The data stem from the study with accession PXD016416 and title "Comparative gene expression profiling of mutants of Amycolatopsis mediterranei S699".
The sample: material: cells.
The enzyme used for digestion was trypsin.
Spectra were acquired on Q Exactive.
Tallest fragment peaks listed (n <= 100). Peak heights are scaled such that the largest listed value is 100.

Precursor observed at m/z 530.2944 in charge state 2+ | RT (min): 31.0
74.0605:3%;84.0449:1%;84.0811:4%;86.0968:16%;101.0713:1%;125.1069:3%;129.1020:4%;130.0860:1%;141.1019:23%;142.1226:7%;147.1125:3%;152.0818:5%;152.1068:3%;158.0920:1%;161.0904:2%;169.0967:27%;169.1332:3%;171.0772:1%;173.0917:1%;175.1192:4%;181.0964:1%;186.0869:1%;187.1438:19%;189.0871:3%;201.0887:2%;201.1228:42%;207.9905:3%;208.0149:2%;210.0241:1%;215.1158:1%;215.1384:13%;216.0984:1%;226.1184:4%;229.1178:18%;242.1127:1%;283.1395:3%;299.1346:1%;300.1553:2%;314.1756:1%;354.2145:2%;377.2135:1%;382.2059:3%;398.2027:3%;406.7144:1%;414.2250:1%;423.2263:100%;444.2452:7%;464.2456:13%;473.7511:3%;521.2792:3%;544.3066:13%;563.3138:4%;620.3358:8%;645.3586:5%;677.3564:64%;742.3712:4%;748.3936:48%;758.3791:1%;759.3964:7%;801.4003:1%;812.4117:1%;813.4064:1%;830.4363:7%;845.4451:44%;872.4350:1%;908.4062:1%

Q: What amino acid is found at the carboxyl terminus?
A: It is arginine (R).

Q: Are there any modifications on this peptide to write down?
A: No, none.

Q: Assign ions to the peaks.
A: 175.1192 [y1]; 377.2135 [y3]; 464.2456 [y4]; 563.3138 [y5]; 620.3358 [y6]; 677.3564 [y7]; 748.3936 [y8]; 845.4451 [y9]; 423.2263 [y9++]; 473.7511 [y10++]; 215.1384 [b2]; 158.0920 [y1-NH3]; 414.2250 [y9-H2O++]; 187.1438 [a2]; 141.1019 [int(PA-CO)]; 161.0904 [int(ST-CO)]; 169.0967 [int(PA)]; 171.0772 [int(ST-H2O)]; 186.0869 [int(AGG)]; 189.0871 [int(ST)]; 226.1184 [int(PAG)]; 283.1395 [int(PAGG)]; 382.2059 [int(PAGGV)]; 74.0605 [immonium T]; 86.0968 [immonium L/I]

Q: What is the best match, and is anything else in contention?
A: LTPAGGVSTTR
Match confidence: confident

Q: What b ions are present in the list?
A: b2.

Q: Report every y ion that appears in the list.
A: y1, y3, y4, y5, y6, y7, y8, y9 and y10.

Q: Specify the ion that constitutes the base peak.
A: m/z 423.2263 is identified as y9++, representing the last 9 residues (PAGGVSTTR), charge 2+.

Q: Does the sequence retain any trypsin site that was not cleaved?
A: There are none.